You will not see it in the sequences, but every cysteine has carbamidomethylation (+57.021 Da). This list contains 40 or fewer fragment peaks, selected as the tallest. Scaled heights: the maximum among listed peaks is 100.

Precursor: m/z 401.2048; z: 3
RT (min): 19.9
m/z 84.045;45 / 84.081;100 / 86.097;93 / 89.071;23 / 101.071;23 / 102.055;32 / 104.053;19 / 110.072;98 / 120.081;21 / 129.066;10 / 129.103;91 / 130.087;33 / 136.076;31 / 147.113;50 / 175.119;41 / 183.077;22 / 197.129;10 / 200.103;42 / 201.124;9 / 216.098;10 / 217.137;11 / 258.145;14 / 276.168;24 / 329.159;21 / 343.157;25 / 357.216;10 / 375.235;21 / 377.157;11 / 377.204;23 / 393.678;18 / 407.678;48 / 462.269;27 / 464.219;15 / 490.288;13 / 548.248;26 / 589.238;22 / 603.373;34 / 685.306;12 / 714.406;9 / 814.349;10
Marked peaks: y1 +K (147.113), b4 (548.248), b5 +H (685.306), b5++ (343.157), b6 +E (814.349), b6++ (407.678), b7++ +L (464.219), y1-H2O (129.103), y1-NH3 (130.087), y2-NH3 (258.145), immonium E-H2O (84.045), immonium K-NH3 (84.081), immonium L/I (86.097), immonium Q (101.071), immonium E (102.055), immonium H (110.072), immonium F (120.081)
Plausible peptides:
1. DRFEHELQK: 0.99
Mods: none; Molecular formula: C52H80N16O17; Monoisotopic mass: 1200.5887 Da; Precursor error: +3.2 ppm; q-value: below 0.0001; Protein match: Microtubule cross-linking factor 3 (Mtcl3, Q6NZL0); Organism: Mus musculus; Observed mass: 1200.593 Da

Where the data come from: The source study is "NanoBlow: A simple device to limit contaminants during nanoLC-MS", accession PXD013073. The sample analysed here came from Mus musculus. Conditions of this sample: material: brain tryptic digest; dose: 100 ng peptide injected. Digested with trypsin. For these measurements the instrument was Q Exactive and fragmentation was done by HCD.